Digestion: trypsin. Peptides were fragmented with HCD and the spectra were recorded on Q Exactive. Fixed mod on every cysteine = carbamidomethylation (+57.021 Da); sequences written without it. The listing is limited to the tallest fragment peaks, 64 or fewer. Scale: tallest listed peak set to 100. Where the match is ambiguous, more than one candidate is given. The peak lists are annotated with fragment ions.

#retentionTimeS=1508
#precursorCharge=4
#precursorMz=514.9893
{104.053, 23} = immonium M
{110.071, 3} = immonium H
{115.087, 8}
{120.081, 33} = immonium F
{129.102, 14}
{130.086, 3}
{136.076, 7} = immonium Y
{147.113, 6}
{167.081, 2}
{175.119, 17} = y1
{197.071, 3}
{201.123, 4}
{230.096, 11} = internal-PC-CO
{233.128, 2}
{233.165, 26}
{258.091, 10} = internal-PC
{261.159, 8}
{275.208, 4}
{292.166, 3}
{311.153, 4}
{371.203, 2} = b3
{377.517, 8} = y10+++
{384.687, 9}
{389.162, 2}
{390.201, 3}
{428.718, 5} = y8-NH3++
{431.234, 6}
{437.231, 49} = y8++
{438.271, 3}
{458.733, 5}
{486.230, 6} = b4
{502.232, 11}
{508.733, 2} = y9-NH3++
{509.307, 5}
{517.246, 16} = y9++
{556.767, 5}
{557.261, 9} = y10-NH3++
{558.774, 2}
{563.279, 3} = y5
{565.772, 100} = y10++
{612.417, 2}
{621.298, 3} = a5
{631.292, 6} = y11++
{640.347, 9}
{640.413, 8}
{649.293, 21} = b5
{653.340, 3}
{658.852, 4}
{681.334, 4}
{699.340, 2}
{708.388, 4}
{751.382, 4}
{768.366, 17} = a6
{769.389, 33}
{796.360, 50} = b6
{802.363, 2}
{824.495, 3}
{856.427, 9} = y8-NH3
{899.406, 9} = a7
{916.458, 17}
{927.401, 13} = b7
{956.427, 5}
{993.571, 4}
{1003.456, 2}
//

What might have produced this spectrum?
1) DVRDYFMPCPGRGHGHR	99%

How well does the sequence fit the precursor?
Against the calculated m/z of 514.9890, the error is +0.6 ppm.

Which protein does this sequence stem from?
Hemopexin (HPX, P02790), residues 223 to 239.